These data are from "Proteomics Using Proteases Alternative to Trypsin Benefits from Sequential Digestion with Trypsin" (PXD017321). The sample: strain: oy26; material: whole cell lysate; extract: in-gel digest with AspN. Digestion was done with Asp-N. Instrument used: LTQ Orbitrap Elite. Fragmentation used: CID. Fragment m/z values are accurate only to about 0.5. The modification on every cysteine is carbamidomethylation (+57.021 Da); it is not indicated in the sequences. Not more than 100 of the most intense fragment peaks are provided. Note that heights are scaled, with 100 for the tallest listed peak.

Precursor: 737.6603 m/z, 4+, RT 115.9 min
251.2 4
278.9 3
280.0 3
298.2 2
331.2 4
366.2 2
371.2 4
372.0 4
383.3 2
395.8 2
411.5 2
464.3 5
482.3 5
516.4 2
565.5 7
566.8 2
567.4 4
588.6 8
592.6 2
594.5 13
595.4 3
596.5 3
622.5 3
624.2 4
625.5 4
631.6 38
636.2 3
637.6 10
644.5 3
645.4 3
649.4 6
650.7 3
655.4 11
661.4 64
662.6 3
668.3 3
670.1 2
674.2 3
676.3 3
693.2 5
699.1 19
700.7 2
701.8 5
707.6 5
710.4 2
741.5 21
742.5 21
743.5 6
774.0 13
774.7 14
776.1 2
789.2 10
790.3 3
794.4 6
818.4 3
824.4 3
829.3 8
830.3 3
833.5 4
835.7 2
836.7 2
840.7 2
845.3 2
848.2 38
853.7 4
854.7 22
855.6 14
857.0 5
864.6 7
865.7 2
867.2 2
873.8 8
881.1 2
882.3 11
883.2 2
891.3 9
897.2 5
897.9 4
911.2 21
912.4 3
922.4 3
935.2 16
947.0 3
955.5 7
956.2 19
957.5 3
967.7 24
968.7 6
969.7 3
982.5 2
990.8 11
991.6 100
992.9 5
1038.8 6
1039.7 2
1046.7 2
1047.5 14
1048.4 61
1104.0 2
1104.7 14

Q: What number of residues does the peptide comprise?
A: 27 amino acid residues.

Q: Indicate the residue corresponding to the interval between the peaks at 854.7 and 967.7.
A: Taking the difference yields 113.0, in agreement with leucine or isoleucine (L/I), residue mass 113.1.

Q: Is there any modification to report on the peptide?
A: Modifications to report: none.

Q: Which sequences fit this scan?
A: DHLPTLLPRESSEAFSEALIPSLLALK
Probability: 99%
Could also be: none in contention

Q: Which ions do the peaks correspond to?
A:
- y3+, 331.2
- b3+, 366.2
- b16+++, 594.5
- b17+++, 637.6
- y6+, 644.5
- b18+++, 661.4
- b19+++, 699.1
- y7+, 741.5
- b14++, 774.0
- y8+, 854.7
- y8+ isotope, 855.6
- b16-H2O++, 882.3
- b16++, 891.3
- y9+, 967.7
- y9+ isotope, 968.7
- b19++, 1047.5